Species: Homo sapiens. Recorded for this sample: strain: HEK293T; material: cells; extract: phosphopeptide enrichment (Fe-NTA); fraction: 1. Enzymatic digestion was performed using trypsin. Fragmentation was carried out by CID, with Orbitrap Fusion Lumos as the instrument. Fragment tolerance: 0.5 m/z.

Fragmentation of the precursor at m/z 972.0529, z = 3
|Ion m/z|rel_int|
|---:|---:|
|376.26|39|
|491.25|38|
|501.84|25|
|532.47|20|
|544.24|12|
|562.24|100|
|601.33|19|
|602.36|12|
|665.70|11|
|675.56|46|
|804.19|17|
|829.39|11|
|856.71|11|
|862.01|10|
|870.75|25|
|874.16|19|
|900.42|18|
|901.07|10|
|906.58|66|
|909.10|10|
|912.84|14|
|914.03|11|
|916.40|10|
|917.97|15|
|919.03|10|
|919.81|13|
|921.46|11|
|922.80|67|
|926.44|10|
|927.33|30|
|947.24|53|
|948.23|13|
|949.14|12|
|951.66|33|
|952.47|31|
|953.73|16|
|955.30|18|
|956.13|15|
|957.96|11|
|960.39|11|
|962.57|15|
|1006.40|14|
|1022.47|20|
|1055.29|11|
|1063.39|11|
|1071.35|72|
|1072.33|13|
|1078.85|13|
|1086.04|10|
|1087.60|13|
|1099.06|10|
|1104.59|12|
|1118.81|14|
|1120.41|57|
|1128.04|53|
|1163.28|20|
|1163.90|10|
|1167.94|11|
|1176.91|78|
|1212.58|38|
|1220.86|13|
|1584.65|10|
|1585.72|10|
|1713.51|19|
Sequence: [+229.1629]-LVY[+79.9663]EEESS[+79.9663]EEES[+79.9663]DDEIADK[+229.1629] - possible; else [+229.1629]-LVYEEES[+79.9663]S[+79.9663]EEES[+79.9663]DDEIADK[+229.1629] - unlikely; else [+229.1629]-LVY[+79.9663]EEES[+79.9663]SEEES[+79.9663]DDEIADK[+229.1629] - unlikely
Positional isomers that this scan does not fully resolve.
From protein: WD repeat-containing protein 43 (WDR43, Q15061)
Ions assigned for the leading candidate: 376.26 y1, 491.25 y2, 544.24 y3-H2O, 562.24 y3, 601.33 y8 2+, 665.70 y9 2+, 675.56 y4, 804.19 y5, 829.39 y12-H3PO4 2+, 912.84 y13-H2O 2+, 1071.35 b15-H3PO4 2+, 1120.41 b15 2+, 1128.04 b16-H3PO4 2+, 1163.28 b17-H3PO4 2+, 1167.94 b16-H2O 2+, 1176.91 b16 2+, 1212.58 b17 2+, 1220.86 b18-H3PO4 2+, 1584.65 b10, 1585.72 b10 13C, 1713.51 b11